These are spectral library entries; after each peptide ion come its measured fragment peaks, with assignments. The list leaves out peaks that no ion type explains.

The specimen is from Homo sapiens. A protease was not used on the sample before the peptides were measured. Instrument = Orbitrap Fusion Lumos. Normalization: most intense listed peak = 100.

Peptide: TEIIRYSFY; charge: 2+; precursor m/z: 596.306
120.081, 29 imm(F)
136.076, 24 imm(Y)
182.081, 24 y1
231.097, 40 b2
329.148, 11 y2
344.181, 8 b3
735.349, 18 y5
845.452, 8 b7-H2O
848.428, 45 y6
863.464, 26 b7
961.512, 100 y7
982.532, 11 a8
1010.531, 47 b8
1090.551, 7 y8
Estimated probability: 99%